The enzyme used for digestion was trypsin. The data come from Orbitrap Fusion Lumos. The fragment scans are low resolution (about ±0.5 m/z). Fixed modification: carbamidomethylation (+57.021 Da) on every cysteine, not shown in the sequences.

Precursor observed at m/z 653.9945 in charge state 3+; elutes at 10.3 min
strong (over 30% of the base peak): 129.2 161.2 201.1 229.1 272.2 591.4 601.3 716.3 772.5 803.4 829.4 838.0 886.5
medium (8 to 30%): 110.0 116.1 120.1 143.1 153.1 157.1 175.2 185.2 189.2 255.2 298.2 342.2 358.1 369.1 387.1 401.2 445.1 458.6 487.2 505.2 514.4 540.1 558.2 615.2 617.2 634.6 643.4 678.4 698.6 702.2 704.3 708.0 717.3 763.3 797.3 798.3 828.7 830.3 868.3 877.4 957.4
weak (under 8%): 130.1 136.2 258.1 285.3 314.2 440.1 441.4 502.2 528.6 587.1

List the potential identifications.
TSPMEEQSLKLDSLEPR, very strong

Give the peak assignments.
| m/z | ion |
|---|---|
| 157.1 | y1-18 |
| 161.2 | a2 |
| 175.2 | y1 |
| 189.2 | b2 |
| 201.1 | y3^2+ |
| 258.1 | a3 |
| 272.2 | y2 |
| 401.2 | y3 |
| 502.2 | b9^2+ |
| 514.4 | y4 |
| 591.4 | y15^3+ |
| 601.3 | y5 |
| 643.4 | y11^2+ |
| 708.0 | y12^2+ |
| 716.3 | y6 |
| 717.3 | y6 isotope |
| 772.5 | y13^2+ |
| 803.4 | b7 |
| 829.4 | y7 |
| 830.3 | y7 isotope |
| 838.0 | y14^2+ |
| 886.5 | y15^2+ |
| 957.4 | y8 |